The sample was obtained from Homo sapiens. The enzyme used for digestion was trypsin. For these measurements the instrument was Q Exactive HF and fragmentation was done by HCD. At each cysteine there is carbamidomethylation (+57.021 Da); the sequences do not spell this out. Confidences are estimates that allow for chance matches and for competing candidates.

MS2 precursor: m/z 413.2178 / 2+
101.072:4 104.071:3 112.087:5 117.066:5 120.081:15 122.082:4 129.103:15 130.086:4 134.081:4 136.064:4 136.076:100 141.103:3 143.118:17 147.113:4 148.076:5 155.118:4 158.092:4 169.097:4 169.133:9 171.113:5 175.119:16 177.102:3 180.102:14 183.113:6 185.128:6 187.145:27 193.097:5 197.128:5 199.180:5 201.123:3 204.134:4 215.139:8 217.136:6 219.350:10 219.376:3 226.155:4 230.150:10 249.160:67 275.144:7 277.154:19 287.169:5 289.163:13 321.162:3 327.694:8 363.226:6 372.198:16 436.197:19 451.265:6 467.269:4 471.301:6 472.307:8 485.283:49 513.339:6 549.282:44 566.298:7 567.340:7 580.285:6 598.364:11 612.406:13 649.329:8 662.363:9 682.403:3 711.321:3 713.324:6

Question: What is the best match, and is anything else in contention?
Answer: YLLM[Oxidation]GGR
ID confidence: very strong

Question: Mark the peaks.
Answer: imm. Y 136.076 | a2 249.160 | y5-CH4SO 485.283 | y5 549.282 | b2 277.154 | y4 436.197 | y1 175.119 | y4-CH4SO 372.198 | y3 289.163 | y6-CH4SO 598.364 | y6 662.363 | y5 2+ 275.144 | imm. R-NH3 112.087 | y1-NH3 158.092

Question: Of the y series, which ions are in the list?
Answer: y1, y3, y4, y5 and y6.